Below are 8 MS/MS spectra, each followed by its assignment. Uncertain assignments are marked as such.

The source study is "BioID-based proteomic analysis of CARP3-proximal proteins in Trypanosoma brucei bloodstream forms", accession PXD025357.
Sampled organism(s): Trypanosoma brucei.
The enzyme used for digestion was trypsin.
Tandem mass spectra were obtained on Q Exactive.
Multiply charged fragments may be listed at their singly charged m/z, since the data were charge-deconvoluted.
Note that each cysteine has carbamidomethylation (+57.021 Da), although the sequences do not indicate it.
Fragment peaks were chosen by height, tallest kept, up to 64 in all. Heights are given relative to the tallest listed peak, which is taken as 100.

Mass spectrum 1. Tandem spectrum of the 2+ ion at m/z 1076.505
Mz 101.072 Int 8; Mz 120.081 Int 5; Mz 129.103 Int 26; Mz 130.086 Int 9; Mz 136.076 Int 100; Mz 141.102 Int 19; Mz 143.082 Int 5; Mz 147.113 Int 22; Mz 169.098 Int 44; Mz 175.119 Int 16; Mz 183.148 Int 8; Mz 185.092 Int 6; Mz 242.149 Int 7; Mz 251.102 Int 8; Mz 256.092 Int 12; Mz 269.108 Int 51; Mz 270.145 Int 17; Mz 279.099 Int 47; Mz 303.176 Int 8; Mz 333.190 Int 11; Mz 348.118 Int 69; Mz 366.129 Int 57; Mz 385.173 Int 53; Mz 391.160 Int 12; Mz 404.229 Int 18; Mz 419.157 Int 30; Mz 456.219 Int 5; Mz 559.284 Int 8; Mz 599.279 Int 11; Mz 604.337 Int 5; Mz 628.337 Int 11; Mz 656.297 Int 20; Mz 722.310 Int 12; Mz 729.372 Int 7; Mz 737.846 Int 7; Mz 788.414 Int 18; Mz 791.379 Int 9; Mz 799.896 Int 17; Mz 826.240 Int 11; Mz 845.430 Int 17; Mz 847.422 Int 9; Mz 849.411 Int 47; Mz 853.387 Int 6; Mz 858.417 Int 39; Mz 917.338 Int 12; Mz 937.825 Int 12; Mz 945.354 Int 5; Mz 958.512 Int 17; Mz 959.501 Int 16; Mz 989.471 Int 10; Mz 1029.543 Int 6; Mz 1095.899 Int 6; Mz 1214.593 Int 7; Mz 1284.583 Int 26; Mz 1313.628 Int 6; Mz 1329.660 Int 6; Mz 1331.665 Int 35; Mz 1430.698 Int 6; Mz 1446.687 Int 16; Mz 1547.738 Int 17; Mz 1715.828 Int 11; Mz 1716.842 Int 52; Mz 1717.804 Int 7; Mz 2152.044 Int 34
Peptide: unassigned
Neutral mass: 2150.995 Da

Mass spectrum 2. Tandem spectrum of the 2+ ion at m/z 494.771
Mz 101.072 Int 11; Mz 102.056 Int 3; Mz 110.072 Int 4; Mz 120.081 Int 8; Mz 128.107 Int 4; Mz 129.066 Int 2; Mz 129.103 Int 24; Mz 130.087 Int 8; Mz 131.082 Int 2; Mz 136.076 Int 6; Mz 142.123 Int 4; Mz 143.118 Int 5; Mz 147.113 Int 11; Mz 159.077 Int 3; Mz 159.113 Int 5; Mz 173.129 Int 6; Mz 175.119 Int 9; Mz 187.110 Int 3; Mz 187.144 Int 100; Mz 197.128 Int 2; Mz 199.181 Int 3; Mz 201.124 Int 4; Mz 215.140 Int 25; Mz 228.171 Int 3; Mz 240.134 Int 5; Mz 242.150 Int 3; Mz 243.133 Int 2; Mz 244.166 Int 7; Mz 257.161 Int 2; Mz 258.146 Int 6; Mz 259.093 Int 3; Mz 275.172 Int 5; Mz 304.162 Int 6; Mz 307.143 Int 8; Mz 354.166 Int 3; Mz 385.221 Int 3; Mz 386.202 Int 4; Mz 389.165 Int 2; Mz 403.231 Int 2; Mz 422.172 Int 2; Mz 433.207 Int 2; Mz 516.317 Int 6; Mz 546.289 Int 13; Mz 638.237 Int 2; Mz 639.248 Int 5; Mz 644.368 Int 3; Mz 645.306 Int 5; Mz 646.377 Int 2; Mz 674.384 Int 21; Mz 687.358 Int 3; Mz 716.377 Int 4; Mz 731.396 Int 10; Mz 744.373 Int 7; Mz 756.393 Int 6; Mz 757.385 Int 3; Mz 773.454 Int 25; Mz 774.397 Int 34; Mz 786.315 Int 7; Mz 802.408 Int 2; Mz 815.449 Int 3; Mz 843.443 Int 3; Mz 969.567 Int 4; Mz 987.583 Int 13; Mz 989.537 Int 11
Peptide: TIEELQQK
How sure: 90%
Chemical formula: C42H73N11O16 | Neutral mass: 987.527 Da
Peak identities:
Mz 101.072 Int 11 = imm Q; Mz 102.056 Int 3 = imm E; Mz 110.072 Int 4 = unassigned; Mz 120.081 Int 8 = unassigned; Mz 128.107 Int 4 = unassigned; Mz 129.066 Int 2 = unassigned; Mz 129.103 Int 24 = y1-H2O; Mz 130.087 Int 8 = y1-NH3; Mz 131.082 Int 2 = unassigned; Mz 136.076 Int 6 = unassigned; Mz 142.123 Int 4 = unassigned; Mz 143.118 Int 5 = unassigned; Mz 147.113 Int 11 = y1; Mz 159.077 Int 3 = unassigned; Mz 159.113 Int 5 = unassigned; Mz 173.129 Int 6 = unassigned; Mz 175.119 Int 9 = unassigned; Mz 187.110 Int 3 = unassigned; Mz 187.144 Int 100 = a2; Mz 197.128 Int 2 = b2-H2O; Mz 199.181 Int 3 = unassigned; Mz 201.124 Int 4 = unassigned; Mz 215.140 Int 25 = b2; Mz 228.171 Int 3 = unassigned; Mz 240.134 Int 5 = unassigned; Mz 242.150 Int 3 = int(LQ); Mz 243.133 Int 2 = int(IE); Mz 244.166 Int 7 = unassigned; Mz 257.161 Int 2 = y2-H2O; Mz 258.146 Int 6 = y2-NH3; Mz 259.093 Int 3 = int(EE); Mz 275.172 Int 5 = y2; Mz 304.162 Int 6 = unassigned; Mz 307.143 Int 8 = unassigned; Mz 354.166 Int 3 = unassigned; Mz 385.221 Int 3 = y3-H2O; Mz 386.202 Int 4 = y3-NH3; Mz 389.165 Int 2 = unassigned; Mz 403.231 Int 2 = y3; Mz 422.172 Int 2 = unassigned; Mz 433.207 Int 2 = unassigned; Mz 516.317 Int 6 = y4; Mz 546.289 Int 13 = unassigned; Mz 638.237 Int 2 = unassigned; Mz 639.248 Int 5 = unassigned; Mz 644.368 Int 3 = unassigned; Mz 645.306 Int 5 = unassigned; Mz 646.377 Int 2 = unassigned; Mz 674.384 Int 21 = unassigned; Mz 687.358 Int 3 = unassigned; Mz 716.377 Int 4 = unassigned; Mz 731.396 Int 10 = unassigned; Mz 744.373 Int 7 = unassigned; Mz 756.393 Int 6 = y6-H2O; Mz 757.385 Int 3 = unassigned; Mz 773.454 Int 25 = unassigned; Mz 774.397 Int 34 = y6; Mz 786.315 Int 7 = unassigned; Mz 802.408 Int 2 = unassigned; Mz 815.449 Int 3 = unassigned; Mz 843.443 Int 3 = unassigned; Mz 969.567 Int 4 = unassigned; Mz 987.583 Int 13 = unassigned; Mz 989.537 Int 11 = unassigned

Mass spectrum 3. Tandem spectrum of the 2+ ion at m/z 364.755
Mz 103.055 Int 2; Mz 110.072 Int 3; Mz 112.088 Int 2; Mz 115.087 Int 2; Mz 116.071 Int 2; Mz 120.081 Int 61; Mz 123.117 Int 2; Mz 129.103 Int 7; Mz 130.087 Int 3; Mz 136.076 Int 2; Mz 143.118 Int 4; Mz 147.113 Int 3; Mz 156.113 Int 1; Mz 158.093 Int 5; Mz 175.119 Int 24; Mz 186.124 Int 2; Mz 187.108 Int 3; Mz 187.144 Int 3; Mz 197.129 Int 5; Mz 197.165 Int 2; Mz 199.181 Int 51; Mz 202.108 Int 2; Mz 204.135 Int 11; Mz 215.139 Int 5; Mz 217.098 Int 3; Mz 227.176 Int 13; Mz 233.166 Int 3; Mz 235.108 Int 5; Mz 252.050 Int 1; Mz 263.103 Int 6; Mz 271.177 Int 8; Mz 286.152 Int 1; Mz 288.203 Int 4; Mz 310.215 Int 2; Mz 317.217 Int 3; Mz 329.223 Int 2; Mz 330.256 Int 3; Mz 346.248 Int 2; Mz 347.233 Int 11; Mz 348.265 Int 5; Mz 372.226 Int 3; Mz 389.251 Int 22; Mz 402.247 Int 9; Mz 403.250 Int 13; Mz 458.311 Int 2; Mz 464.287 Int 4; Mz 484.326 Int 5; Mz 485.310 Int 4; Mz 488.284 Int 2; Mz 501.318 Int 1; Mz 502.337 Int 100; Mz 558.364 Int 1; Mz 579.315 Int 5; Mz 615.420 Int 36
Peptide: no reliable match
Neutral mass: 727.495 Da

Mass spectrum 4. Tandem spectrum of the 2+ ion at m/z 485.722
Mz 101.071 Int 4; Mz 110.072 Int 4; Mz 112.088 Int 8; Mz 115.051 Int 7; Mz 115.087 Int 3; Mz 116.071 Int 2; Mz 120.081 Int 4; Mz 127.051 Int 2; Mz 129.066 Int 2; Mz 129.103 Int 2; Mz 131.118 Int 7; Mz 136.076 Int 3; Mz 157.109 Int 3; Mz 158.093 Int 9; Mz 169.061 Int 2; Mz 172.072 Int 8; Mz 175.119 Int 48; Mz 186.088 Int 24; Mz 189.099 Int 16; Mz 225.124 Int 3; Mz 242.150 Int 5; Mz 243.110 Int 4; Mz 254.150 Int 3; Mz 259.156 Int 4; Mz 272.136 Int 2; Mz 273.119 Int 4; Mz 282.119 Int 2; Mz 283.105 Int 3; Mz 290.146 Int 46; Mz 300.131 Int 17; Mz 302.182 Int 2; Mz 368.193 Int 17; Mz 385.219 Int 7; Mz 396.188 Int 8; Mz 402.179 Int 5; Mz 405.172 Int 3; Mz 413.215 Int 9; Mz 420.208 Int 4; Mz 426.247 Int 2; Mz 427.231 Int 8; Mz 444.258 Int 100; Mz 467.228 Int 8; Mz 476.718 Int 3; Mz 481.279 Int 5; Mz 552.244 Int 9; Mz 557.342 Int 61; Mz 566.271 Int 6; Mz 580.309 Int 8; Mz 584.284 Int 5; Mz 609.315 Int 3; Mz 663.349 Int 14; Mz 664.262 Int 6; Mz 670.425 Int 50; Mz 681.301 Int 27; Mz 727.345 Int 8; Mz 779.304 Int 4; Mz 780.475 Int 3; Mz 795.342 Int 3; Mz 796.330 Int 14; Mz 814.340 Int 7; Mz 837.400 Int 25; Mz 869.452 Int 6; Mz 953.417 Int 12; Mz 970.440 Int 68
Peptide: RVYM[Oxidation]DDR
How sure: 65%
Neutral mass: 969.429 Da
Peak identities:
Mz 101.071 Int 4 = unassigned; Mz 110.072 Int 4 = unassigned; Mz 112.088 Int 8 = imm R-NH3; Mz 115.051 Int 7 = unassigned; Mz 115.087 Int 3 = unassigned; Mz 116.071 Int 2 = unassigned; Mz 120.081 Int 4 = unassigned; Mz 127.051 Int 2 = unassigned; Mz 129.066 Int 2 = unassigned; Mz 129.103 Int 2 = unassigned; Mz 131.118 Int 7 = unassigned; Mz 136.076 Int 3 = imm Y; Mz 157.109 Int 3 = y1-H2O; Mz 158.093 Int 9 = y1-NH3; Mz 169.061 Int 2 = unassigned; Mz 172.072 Int 8 = unassigned; Mz 175.119 Int 48 = y1; Mz 186.088 Int 24 = unassigned; Mz 189.099 Int 16 = unassigned; Mz 225.124 Int 3 = unassigned; Mz 242.150 Int 5 = unassigned; Mz 243.110 Int 4 = unassigned; Mz 254.150 Int 3 = unassigned; Mz 259.156 Int 4 = unassigned; Mz 272.136 Int 2 = y2-H2O; Mz 273.119 Int 4 = y2-NH3; Mz 282.119 Int 2 = unassigned; Mz 283.105 Int 3 = unassigned; Mz 290.146 Int 46 = y2; Mz 300.131 Int 17 = unassigned; Mz 302.182 Int 2 = unassigned; Mz 368.193 Int 17 = unassigned; Mz 385.219 Int 7 = unassigned; Mz 396.188 Int 8 = unassigned; Mz 402.179 Int 5 = unassigned; Mz 405.172 Int 3 = y3; Mz 413.215 Int 9 = unassigned; Mz 420.208 Int 4 = unassigned; Mz 426.247 Int 2 = unassigned; Mz 427.231 Int 8 = unassigned; Mz 444.258 Int 100 = unassigned; Mz 467.228 Int 8 = unassigned; Mz 476.718 Int 3 = p-H2O++; Mz 481.279 Int 5 = unassigned; Mz 552.244 Int 9 = unassigned; Mz 557.342 Int 61 = unassigned; Mz 566.271 Int 6 = b4; Mz 580.309 Int 8 = unassigned; Mz 584.284 Int 5 = unassigned; Mz 609.315 Int 3 = unassigned; Mz 663.349 Int 14 = unassigned; Mz 664.262 Int 6 = unassigned; Mz 670.425 Int 50 = unassigned; Mz 681.301 Int 27 = b5; Mz 727.345 Int 8 = unassigned; Mz 779.304 Int 4 = b6-NH3; Mz 780.475 Int 3 = unassigned; Mz 795.342 Int 3 = unassigned; Mz 796.330 Int 14 = b6; Mz 814.340 Int 7 = y6; Mz 837.400 Int 25 = unassigned; Mz 869.452 Int 6 = unassigned; Mz 953.417 Int 12 = unassigned; Mz 970.440 Int 68 = p

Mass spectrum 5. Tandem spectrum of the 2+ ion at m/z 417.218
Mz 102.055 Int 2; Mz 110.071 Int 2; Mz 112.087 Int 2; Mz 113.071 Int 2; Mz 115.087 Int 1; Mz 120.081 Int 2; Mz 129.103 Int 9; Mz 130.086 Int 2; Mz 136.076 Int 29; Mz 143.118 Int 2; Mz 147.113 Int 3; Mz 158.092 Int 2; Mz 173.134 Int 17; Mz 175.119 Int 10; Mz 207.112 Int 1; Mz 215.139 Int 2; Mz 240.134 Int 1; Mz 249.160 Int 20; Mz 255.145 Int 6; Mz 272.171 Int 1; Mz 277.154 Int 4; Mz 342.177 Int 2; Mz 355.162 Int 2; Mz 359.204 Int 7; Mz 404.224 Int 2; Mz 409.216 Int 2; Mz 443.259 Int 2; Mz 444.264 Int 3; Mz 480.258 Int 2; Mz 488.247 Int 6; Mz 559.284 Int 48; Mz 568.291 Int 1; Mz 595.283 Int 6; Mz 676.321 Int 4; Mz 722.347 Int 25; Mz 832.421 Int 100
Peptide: none found
Neutral mass: 832.421 Da

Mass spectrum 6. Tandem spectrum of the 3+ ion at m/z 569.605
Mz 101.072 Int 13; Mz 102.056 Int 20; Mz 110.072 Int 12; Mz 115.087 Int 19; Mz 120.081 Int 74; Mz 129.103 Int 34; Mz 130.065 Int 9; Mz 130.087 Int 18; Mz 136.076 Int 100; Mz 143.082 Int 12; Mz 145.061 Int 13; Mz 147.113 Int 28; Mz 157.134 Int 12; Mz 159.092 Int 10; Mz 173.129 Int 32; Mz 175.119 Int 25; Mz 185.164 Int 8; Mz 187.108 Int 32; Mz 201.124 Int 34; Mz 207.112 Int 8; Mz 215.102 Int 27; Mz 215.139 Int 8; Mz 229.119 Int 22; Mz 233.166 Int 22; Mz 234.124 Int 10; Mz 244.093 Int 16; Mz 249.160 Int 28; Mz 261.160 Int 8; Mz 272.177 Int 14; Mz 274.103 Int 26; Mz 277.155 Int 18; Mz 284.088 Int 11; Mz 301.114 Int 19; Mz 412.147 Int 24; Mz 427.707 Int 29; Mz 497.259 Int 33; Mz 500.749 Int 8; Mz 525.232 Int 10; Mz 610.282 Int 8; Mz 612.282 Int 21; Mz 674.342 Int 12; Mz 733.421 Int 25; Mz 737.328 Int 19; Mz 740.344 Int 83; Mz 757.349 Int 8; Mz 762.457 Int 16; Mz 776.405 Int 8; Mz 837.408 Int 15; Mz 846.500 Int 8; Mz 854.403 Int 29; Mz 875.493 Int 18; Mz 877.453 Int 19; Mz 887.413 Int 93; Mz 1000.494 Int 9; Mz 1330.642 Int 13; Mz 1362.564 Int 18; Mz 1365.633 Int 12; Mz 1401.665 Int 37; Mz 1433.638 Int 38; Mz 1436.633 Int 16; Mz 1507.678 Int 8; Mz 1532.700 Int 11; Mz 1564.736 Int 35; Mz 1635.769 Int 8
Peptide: none found
Neutral mass: 1705.793 Da

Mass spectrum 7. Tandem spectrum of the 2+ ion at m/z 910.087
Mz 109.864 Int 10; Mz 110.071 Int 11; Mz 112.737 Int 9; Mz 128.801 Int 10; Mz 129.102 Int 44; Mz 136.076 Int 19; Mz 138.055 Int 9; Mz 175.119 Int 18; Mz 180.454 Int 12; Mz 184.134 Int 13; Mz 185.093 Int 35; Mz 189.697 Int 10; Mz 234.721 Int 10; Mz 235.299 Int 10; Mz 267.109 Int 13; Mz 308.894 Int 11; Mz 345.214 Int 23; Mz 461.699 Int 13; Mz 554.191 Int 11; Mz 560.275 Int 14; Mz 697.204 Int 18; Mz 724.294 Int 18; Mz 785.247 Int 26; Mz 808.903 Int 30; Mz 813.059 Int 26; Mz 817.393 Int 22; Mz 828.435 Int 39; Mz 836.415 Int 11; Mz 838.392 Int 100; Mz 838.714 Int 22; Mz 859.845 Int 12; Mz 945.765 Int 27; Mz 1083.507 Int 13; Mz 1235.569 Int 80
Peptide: unidentified
Neutral mass: 1818.159 Da

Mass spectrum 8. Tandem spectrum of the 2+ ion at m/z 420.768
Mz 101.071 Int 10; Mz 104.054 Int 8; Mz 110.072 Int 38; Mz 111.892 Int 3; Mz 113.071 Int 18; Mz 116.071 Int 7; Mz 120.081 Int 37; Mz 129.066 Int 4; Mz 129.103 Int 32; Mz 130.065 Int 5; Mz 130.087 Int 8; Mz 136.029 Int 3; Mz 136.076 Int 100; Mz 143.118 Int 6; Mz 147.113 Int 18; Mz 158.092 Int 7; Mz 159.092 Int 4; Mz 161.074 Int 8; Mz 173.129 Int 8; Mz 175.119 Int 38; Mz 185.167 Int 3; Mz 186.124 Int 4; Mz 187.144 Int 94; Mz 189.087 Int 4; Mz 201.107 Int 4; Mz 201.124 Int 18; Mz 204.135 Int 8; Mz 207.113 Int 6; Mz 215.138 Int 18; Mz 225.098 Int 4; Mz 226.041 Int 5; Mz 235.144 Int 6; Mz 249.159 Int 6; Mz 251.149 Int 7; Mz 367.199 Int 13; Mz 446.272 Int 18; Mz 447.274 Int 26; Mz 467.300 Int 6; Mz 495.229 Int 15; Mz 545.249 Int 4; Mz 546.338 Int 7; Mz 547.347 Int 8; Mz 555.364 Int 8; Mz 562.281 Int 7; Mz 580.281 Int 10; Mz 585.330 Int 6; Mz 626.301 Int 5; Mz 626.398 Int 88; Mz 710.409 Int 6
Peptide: no reliable match
Neutral mass: 839.521 Da